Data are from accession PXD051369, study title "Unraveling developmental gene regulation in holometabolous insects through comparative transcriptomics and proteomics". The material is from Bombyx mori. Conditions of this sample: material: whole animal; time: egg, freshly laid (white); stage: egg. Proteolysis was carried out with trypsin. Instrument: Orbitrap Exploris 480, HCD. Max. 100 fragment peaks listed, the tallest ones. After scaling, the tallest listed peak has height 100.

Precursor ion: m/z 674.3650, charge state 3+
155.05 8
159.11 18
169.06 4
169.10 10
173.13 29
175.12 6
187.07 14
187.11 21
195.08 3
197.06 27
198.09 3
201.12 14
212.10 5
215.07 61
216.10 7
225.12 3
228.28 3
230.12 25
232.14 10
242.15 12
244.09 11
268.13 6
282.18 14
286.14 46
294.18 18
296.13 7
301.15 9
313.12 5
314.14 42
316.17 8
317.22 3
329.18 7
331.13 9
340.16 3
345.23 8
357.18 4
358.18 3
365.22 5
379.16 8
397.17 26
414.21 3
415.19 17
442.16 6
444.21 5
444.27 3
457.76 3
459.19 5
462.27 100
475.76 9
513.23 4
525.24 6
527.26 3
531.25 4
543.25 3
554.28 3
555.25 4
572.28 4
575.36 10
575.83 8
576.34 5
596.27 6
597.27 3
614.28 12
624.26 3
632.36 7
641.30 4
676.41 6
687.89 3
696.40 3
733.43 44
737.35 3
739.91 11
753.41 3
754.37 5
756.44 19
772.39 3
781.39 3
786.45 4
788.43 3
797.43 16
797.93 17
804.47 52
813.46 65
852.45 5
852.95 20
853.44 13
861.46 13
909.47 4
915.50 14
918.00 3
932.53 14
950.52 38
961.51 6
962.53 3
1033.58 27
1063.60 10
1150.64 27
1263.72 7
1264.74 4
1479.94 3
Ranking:
* VSIQDSQISLHGPNSIIGR | 99%
PTMs: none
Chemical formula: C86H145N27O29
Calculated mass: 2020.0702 Da
Mass error: +1.5 ppm
Matched intensity: 36%
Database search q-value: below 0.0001
Measured neutral mass: 2020.073 Da
Order not fixed by the main ion series: P13-I16
Explained peaks: a2+ (159.11), b2-H2O+ (169.10), y1+ (175.12), b2+ (187.11), y2+ (232.14), b3-H2O+ (282.18), internal-QDS-H2O (313.12), internal-SIQ (329.18), internal-QDS (331.13), y3+ (345.23), internal-IQD (357.18), internal-SIQD (444.21), internal-QDSQ (459.19), y9++ (475.76), y11++ (575.83), y12++ (632.36), y13-NH3++ (687.89), y13++ (696.40), y14++ (739.91), y7+ (756.44), y15-H2O++ (788.43), y15++ (797.43), y15++ isotope (797.93), y8+ (813.46), y16-H2O++ (852.45), y16-NH3++ (852.95), b8-H2O+ (853.44), y16++ (861.46), y17++ (918.00), y9-H2O+ (932.53), y9+ (950.52), y18++ (961.51), y10+ (1063.60), y11+ (1150.64), y12+ (1263.72)